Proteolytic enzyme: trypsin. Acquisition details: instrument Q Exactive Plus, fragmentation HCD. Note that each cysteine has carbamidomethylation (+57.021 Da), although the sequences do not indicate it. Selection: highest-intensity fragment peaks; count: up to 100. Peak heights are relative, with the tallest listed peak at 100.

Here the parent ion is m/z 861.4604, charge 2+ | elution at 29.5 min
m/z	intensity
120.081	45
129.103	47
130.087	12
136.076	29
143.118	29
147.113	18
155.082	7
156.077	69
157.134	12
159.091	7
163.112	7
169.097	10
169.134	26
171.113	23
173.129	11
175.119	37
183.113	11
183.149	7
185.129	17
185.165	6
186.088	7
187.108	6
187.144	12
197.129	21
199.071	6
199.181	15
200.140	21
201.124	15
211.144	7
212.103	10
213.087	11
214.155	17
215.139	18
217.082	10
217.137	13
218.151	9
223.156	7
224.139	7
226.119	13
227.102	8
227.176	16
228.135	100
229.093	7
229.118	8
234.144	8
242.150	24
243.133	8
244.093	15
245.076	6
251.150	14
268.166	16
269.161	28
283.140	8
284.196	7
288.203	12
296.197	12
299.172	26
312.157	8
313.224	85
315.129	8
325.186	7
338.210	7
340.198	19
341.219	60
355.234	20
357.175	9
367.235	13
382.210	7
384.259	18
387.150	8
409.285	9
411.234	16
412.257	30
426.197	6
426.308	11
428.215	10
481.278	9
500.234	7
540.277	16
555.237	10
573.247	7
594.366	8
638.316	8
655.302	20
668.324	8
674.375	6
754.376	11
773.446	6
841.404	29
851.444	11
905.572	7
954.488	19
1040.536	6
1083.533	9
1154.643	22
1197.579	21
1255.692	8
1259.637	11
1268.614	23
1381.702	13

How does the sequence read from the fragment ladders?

Since the precursor at m/z 861.4604 has charge 2+, its neutral mass is 1720.906 Da.

For the y series, read from the C-terminus and start from water plus a proton (19.018):
y1 156.077: +137.059 = H
y2 269.161: +113.084 = L/I
y3 340.198: +71.037 = A
y4 411.234: +71.036 = A
y5 540.277: +129.043 = E
y6 655.302: +115.025 = D
y7 754.376: +99.074 = V
y8 841.404: +87.028 = S
y9 954.488: +113.084 = L/I
y10 1083.533: +129.045 = E
y11 1197.579: +114.046 = N
y12 1268.614: +71.035 = A
y13 1381.702: +113.088 = L/I
MH+ minus the last y ion: 340.21 = a stretch that the mass alone does not identify

b ladder, read from the N-terminal end, beginning with a proton (1.007):
b2 171.113: +170.106 = a gap that may be A + V, or G + L/I (this step gives no order)
b3 228.135: +57.022 = G
b4 341.219: +113.084 = L/I

The steps fix <170.106>GLLANELSVDEAALH, where a mass stands for residues that they leave open. L = Leu or Ile.

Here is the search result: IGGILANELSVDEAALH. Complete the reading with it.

IG accounts for the 170.106 gap (calc. 170.106).
Whole peptide: calculated 1720.900 Da, measured 1720.906.

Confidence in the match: 0.99
Peak annotations:
143.12: a2
156.08: y1
171.11: b2
200.14: a3
228.14: b3
251.15: y2-H2O
269.16: y2
284.20: internal-GIL
299.17: internal-LAN
313.22: a4
315.13: internal-ANE
340.20: y3
341.22: b4
355.23: internal-GILA
357.18: internal-NEL
387.15: internal-DEAA
411.23: y4
412.26: internal-ILAN
428.22: internal-LANE
540.28: y5
655.30: y6
754.38: y7
841.40: y8
954.49: y9
1083.53: y10
1197.58: y11
1268.61: y12
1381.70: y13